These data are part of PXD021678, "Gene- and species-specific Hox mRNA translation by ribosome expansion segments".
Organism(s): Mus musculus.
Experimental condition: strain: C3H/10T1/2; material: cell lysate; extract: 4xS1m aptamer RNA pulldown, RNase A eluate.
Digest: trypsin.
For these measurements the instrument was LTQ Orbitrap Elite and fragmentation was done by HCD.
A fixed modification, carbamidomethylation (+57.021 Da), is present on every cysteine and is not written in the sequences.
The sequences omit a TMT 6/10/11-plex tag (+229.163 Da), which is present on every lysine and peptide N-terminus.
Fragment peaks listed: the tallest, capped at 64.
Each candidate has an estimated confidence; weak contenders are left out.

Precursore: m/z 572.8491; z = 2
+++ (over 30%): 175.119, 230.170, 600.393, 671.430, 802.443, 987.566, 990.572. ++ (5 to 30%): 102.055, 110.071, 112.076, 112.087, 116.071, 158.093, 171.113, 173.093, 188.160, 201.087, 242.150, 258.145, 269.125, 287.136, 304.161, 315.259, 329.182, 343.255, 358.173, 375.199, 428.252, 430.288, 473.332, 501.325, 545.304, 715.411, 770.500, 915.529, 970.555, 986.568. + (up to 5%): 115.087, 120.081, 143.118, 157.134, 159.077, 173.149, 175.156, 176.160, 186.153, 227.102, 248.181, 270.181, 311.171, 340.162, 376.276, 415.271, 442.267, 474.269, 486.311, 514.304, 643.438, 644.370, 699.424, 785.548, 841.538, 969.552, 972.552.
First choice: ISAVAVAER
Confidence: near certain
Modifications: only the fixed ones
Formula: C47[13C]4H90N13[15N]O15
Calculated mass: 1143.6815 Da
From protein: ATP-dependent RNA helicase A (Dhx9, O70133)
Precursor neutral mass: 1143.684 Da
Order not shown by the fragments: none
Peak labels: E immonium 102.055; R-NH3 immonium 112.087; internal AV-CO 143.118; y1-NH3 158.093; internal SA 159.077; internal AV 171.113; internal AE-CO 173.093; y1 175.119; internal AE 201.087; cleaved tag 230.170; internal AVA 242.150; internal SAV 258.145; internal VAV 270.181; y2-NH3 287.136; y2 304.161; a1 315.259; internal SAVA 329.182; b1 343.255; y3-NH3 358.173; y3 375.199; b2 430.288; a3 473.332; y4 474.269; b3 501.325; y5 545.304; b4 600.393; a5 643.438; y6 644.370; b5 671.430; y7 715.411; b6 770.500; y8 802.443; b7 841.538